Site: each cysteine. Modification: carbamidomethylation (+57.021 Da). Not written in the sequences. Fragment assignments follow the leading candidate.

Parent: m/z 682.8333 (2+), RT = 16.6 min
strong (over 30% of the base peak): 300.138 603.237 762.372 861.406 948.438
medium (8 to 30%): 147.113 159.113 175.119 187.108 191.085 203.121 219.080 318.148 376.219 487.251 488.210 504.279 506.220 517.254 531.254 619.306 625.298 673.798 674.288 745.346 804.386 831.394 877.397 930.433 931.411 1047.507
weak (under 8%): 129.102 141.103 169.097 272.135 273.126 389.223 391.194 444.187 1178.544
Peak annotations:
mz,ion
147.113,y1
376.219,y3
504.279,y4
619.306,y5
804.386,y7
861.406,y8
948.438,y9
1047.507,y10
1178.544,y11
187.108,b2
318.148,b3
129.102,y1-H2O
487.251,y4-NH3
930.433,y9-H2O
931.411,y9-NH3
169.097,b2-H2O
300.138,b3-H2O
159.113,a2
191.085,internal SM-CO
219.080,internal SM
Candidates, best first: {"VSMVSGGQDQTQK": 0.90}
Elemental formula: C54H93N17O22S
Monoisotopic mass: 1363.6402 Da
Explained intensity: 52%
Bond coverage: 9 of 12
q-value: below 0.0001

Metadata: The sample comes from Moorella thermoacetica ATCC 39073. The sample: strain: ATCC 39073. Proteolysis was carried out with trypsin. Instrument = Orbitrap Fusion Lumos; fragmentation = HCD.